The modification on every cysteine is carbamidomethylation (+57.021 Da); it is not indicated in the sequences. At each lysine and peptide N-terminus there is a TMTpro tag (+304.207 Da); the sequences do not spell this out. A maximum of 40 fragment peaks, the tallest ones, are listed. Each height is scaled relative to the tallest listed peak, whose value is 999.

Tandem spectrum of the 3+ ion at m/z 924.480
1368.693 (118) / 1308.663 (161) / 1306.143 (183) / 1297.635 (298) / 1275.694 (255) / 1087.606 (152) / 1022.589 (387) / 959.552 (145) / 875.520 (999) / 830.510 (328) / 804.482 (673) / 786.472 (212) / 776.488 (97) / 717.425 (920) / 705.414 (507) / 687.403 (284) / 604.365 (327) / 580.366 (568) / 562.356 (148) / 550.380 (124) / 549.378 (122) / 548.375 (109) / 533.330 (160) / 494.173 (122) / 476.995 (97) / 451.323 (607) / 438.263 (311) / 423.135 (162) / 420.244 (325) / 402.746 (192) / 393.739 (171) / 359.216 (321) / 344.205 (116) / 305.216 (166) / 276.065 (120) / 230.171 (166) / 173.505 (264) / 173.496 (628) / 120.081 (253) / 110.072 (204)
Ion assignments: y1 451.323, y2 580.366, y3 717.425, y3^2 359.216, y4 830.510, y5 959.552, y6 1087.606, y8 1275.694, b1 420.244, b2 533.330, b3 604.365, b4 705.414, b5 804.482, b6 875.520, b7 1022.589, b10 1368.693, y2-H2O 562.356, b4-H2O 687.403, b5-H2O 786.472, a5 776.488, CD internal 276.065, FCD internal 423.135, AFCD internal 494.173, immonium H 110.072, immonium F 120.081, whole tag 305.216
Peptide: DLATVAFCDAQSTQEIHEK (0.99)
PTMs: only the fixed ones
Chemical formula: C107[13C]14H193N27[15N]4O40S
Monoisotopic mass: 2770.4093 Da
Intensity explained: 74%
Bond coverage: 15 of 18
Species: Mus musculus
Neutral mass: 2770.418 Da
Order not shown by the fragments: C8-A10, S12-T13

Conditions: This one is from Mus musculus. Digestion: trypsin. Instrument and fragmentation method: Orbitrap Fusion, HCD.